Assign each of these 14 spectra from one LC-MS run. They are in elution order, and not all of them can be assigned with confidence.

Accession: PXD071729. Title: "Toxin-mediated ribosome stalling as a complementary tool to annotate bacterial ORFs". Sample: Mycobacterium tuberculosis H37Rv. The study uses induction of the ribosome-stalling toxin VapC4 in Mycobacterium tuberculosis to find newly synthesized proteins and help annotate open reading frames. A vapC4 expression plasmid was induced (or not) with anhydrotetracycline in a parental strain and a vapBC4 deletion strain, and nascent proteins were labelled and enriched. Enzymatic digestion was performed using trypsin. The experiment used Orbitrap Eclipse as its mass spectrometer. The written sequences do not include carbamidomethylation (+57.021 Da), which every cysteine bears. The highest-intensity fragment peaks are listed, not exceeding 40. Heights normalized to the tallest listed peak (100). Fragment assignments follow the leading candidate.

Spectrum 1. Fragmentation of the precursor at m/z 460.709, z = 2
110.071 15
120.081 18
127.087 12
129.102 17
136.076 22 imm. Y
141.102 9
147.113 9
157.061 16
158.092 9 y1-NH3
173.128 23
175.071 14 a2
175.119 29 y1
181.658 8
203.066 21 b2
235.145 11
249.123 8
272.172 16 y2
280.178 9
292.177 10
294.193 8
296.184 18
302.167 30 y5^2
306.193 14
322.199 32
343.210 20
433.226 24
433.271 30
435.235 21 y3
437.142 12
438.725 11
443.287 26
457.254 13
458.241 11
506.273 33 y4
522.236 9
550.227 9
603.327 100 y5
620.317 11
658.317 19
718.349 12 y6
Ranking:
* SDDPAYPR, 0.99
Source protein: Isoleucine--tRNA ligase (ileS, P9WFV3)
Organism: Mycobacterium tuberculosis

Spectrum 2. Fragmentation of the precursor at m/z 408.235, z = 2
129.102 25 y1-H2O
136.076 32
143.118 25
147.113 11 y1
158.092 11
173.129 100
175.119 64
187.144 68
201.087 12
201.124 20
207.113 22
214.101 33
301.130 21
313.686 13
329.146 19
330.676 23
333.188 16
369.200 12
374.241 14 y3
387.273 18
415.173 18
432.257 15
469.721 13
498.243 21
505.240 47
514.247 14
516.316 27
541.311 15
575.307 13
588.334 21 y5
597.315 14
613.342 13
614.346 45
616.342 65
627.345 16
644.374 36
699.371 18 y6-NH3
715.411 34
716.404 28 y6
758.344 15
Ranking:
* VQDVNLK, 0.85
Source protein: Probable short-chain type dehydrogenase/reductase (Rv2857c, I6Y1W3)
Organism: Mycobacterium tuberculosis

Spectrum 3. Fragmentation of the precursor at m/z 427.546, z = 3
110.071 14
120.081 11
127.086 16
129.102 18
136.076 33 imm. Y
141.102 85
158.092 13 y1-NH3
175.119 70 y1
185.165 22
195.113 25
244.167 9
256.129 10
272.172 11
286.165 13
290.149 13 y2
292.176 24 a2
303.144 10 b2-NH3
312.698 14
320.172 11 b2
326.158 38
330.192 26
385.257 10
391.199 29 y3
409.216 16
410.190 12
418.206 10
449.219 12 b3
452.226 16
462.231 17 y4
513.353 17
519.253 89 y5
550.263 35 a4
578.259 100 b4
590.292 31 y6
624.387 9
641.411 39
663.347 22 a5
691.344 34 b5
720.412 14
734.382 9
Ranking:
* YREELAGATDR, 0.99
Source protein: Putative envelope-preserving system protein Rv2743c (Rv2743c, I6YA50)
Organism: Mycobacterium tuberculosis

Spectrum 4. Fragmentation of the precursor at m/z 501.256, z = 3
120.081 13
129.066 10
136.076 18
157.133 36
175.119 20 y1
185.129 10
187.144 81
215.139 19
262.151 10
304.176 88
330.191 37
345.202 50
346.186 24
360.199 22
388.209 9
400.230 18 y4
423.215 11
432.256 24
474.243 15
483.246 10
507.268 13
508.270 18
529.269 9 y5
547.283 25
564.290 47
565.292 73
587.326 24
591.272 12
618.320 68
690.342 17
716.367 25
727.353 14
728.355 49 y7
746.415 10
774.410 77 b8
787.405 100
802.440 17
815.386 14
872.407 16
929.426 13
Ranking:
* VTLSTTGNAQEPAGR, 0.90
Source protein: Probable serine protease HtrA1 (htrA1, O06291)
Organism: Mycobacterium tuberculosis

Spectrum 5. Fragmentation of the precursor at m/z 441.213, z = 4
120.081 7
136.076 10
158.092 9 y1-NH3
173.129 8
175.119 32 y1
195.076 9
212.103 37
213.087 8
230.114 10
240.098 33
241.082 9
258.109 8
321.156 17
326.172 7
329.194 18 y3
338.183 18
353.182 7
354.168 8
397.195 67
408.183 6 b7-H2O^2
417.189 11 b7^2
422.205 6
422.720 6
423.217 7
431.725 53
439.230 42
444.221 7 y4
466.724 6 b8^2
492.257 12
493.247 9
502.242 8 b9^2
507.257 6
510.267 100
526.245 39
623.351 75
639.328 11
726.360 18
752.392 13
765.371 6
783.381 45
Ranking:
* AAHWEHTVAVTDDGPR, 0.90
Source protein: Methionine aminopeptidase 1 (map-1, P9WK21)
Organism: Mycobacterium tuberculosis
Apparently also in the isolation window: VGSIGMYR, charge 2, m/z 441.73; its peaks: y2 (338.183); y4 (526.245); y5 (639.328); y6 (726.360); y7 (783.381)

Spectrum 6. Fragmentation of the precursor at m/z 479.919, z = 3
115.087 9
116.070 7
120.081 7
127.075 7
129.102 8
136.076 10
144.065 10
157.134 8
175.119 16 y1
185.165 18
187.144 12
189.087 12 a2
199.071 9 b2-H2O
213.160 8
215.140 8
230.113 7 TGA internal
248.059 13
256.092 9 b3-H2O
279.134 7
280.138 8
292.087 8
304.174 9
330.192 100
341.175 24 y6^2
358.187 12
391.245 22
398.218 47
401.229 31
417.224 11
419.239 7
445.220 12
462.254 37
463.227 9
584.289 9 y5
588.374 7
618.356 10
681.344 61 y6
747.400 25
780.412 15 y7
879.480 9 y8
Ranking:
* DTGATLVVPGSHQR, 0.90
Source protein: Uncharacterized protein Rv1501 (Rv1501, P9WI91)
Organism: Mycobacterium tuberculosis

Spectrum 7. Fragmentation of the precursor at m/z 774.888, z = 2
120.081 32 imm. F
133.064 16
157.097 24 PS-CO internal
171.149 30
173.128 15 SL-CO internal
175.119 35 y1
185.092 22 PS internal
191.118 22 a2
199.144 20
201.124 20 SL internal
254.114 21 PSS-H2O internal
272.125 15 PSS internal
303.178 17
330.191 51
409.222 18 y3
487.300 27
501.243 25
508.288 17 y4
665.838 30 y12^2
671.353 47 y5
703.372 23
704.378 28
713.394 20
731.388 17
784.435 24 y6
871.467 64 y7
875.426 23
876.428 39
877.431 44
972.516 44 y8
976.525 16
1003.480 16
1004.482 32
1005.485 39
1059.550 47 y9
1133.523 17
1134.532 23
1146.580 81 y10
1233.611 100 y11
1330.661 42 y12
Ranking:
* FAPSSSTSLYVYAR, 0.99
Source protein: Transcriptional regulator Rv0485 (Rv0485, P9WKV1)
Organism: Mycobacterium tuberculosis

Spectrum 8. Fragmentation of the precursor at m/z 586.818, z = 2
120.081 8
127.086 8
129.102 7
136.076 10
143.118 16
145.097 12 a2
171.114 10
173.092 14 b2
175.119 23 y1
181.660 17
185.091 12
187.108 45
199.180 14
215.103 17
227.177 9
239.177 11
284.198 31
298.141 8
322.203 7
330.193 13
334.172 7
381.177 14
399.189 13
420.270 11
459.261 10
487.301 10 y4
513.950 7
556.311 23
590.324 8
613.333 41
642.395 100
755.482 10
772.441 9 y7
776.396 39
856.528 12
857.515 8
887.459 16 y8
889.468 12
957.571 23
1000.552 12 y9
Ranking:
* TALDDAVAQLR, 0.90
Source protein: Cholesterol ring-cleaving hydrolase IpdA subunit (ipdA, P9WPW1)
Organism: Mycobacterium tuberculosis
Apparently also in the isolation window: DVTTLPAVISR, charge 2, m/z 586.34; its peaks: b2 (215.103); y6 (642.395); y7 (755.482); y8 (856.528); y9 (957.571)

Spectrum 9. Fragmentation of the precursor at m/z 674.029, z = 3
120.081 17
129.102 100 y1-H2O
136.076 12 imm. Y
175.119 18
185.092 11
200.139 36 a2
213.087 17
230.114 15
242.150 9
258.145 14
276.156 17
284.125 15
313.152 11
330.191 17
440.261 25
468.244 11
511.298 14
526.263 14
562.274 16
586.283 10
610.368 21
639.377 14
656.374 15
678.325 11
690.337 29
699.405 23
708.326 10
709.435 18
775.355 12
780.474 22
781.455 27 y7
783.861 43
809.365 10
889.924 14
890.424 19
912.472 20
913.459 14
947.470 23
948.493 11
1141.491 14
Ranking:
* NLPGSANVTTGQVYSTVIAK, 0.60

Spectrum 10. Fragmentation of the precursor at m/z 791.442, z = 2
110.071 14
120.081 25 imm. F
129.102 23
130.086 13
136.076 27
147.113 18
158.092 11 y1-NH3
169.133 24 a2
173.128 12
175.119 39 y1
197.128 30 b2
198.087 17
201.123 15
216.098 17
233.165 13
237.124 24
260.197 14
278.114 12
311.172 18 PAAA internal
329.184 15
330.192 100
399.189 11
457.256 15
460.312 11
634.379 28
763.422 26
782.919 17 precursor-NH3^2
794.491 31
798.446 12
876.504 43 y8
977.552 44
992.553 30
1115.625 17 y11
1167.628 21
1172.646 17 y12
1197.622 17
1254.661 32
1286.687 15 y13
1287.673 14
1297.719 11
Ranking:
* PVVNGPAAAEFAVALR, 0.90

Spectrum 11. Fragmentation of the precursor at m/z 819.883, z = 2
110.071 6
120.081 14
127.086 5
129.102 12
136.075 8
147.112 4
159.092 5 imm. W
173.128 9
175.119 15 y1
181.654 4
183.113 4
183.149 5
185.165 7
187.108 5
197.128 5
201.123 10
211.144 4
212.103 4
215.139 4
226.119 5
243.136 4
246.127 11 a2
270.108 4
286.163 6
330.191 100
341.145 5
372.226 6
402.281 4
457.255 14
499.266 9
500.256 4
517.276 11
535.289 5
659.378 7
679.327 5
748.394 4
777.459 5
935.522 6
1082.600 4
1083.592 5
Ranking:
* CIATSAWETLEAMR, 0.60

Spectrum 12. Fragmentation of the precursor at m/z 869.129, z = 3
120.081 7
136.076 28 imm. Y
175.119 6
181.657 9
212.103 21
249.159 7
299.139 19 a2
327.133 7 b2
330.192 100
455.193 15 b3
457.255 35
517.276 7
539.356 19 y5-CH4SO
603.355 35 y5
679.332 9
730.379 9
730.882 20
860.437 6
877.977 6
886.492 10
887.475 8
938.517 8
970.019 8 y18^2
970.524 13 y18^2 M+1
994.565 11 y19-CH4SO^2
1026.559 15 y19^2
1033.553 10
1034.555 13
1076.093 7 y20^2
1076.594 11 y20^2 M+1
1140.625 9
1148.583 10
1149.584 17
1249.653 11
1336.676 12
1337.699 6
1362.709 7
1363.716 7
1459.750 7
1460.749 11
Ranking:
* YYQVLNALVDRPEALAADPM[+15.9949]LVK, 0.60

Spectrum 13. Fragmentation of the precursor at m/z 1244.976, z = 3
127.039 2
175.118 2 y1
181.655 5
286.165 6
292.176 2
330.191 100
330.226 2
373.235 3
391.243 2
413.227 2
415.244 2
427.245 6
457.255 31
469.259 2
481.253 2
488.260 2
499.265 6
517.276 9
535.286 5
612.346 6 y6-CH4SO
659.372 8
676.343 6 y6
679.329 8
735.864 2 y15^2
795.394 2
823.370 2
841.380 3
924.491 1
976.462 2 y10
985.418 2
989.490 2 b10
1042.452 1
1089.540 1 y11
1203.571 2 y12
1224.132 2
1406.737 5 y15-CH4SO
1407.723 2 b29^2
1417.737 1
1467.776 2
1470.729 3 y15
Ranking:
* AM[+15.9949]TSAGLIDIAPHQISSVAANVVPGLNLGAGDPM[+15.9949]SGLR, 0.60

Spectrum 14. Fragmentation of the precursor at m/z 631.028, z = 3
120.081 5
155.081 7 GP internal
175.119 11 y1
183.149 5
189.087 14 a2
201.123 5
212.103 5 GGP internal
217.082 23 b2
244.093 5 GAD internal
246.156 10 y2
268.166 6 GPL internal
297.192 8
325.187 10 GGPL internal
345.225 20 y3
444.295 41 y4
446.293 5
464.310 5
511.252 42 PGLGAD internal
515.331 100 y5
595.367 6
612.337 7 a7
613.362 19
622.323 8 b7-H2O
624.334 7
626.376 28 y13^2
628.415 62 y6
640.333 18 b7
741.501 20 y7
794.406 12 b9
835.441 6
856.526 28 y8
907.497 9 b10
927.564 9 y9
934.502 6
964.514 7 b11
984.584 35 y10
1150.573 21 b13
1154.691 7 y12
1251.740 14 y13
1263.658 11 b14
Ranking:
* SEVGGPLPGLGADLLAVVAR, 0.99
Source protein: Conserved protein (Rv2327, P71885)
Organism: Mycobacterium tuberculosis